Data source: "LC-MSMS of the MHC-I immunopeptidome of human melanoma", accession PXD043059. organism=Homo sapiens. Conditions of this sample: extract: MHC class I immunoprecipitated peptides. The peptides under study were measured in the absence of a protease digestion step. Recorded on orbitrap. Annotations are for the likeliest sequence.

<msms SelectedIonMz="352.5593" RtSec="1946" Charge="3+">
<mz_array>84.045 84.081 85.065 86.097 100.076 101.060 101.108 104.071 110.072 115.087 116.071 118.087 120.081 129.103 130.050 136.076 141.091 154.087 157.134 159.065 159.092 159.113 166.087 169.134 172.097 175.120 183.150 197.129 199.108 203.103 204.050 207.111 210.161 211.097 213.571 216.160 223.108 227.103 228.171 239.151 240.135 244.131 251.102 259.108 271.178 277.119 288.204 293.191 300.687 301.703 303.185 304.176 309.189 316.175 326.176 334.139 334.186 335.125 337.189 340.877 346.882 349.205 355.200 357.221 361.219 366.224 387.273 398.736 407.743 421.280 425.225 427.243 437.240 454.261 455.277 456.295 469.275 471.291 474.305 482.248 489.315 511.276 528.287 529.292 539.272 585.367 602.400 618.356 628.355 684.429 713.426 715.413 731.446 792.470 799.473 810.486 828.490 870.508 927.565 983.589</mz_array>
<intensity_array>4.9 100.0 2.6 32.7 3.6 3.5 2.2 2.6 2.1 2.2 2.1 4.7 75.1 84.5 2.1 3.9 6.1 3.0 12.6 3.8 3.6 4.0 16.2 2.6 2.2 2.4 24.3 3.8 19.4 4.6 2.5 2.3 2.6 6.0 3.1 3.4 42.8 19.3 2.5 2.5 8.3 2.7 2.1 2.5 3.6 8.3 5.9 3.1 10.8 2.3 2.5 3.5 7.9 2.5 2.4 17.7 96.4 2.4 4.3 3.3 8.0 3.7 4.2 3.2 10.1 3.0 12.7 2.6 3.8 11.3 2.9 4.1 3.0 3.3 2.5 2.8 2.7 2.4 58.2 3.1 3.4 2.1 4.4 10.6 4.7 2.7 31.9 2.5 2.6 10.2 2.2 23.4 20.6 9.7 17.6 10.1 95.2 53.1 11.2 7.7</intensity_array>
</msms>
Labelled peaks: 288.204: y_2 +RL; 387.273: y_3 +V; 474.305: y_4 +S; 602.400: y_5 +K; 301.703: y_5(2+); 731.446: y_6 +E; 366.224: y_6(2+); 828.490: y_7 +P; 927.565: y_8 +V; 228.171: b_2 +KV; 454.261: b_4 +PE; 271.178: y_2-NH3; 456.295: y_4-H2O; 585.367: y_5-NH3; 293.191: y_5-NH3(2+); 713.426: y_6-H2O; 357.221: y_6-H2O(2+); 810.486: y_7-H2O; 455.277: y_8-H2O(2+); 210.161: b_2-H2O; 437.240: b_4-NH3; 101.108: a_1; 346.882: precursor-NH3(3+); 337.189: internal PEK-H2O; 355.200: internal PEK; 84.045: immonium E-H2O; 84.081: immonium K-NH3; 86.097: immonium L/I
Likeliest peptide: KVPEKSVRL, almost certain, 99%
Monoisotopic mass: 1054.6499 Da; Intensity explained: 37%; Bond coverage: 7 of 8; From protein: Protein cordon-bleu (COBL, O75128); Position in protein: 149-157; Protein's organism: Homo sapiens; Order not fixed by the main ion series: R8-L9